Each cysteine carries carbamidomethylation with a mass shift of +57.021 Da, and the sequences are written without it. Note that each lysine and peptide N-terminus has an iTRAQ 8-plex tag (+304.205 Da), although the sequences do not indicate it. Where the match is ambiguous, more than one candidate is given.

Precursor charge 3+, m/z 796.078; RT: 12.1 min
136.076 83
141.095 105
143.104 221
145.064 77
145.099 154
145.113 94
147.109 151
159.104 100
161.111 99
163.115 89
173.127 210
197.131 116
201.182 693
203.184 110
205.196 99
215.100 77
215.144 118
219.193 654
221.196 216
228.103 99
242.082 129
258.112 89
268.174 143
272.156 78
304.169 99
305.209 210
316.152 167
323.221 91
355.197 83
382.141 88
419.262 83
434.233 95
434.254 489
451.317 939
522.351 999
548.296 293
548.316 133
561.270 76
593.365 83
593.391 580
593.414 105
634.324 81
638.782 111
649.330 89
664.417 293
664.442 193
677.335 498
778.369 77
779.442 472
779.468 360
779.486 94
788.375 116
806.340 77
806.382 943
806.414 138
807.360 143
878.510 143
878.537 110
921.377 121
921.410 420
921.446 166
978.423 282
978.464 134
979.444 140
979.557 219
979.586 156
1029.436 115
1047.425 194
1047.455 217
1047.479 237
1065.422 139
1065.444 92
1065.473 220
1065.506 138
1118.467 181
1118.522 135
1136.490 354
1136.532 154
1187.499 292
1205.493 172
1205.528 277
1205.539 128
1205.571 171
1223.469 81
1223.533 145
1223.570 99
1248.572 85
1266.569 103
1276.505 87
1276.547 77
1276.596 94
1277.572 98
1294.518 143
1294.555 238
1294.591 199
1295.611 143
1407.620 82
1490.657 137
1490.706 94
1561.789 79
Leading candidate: ENEEN(+0.98)GSASALTVDAAAK
Assignment confidence: high, 99%
Competing matches: none in contention
PTMs: deamidation on N5
Elemental formula: C85[13C]14H164N26[15N]2O39
Monoisotopic mass: 2385.2121 Da
Share of listed intensity explained: 43%
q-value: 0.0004
Observed mass: 2385.212 Da
Order not fixed by the main ion series: none
Ion assignments:
mz,ion
522.351,y2
806.382,b4
451.317,y1
593.391,y3
677.335,b3
434.254,b1
921.410,b5
779.468,y5
1136.490,b8
548.296,b2
978.423,b6
1205.528,b9-18
1294.555,b10
1065.473,b7
1047.455,b7-18
664.442,y4
316.152,int TVD
979.586,y7
1223.533,b9
788.375,b4-18
878.537,y6
1266.569,a10
1490.706,b12-18
1276.547,b10-18

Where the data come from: Sample organism: Arachis hypogaea. The sample: run type: fraction series; material: shell; extract: high-pH reversed-phase peptide fraction; itraq channels: mixed treatment conditions. Protease used: trypsin. Data acquired on TripleTOF 5600.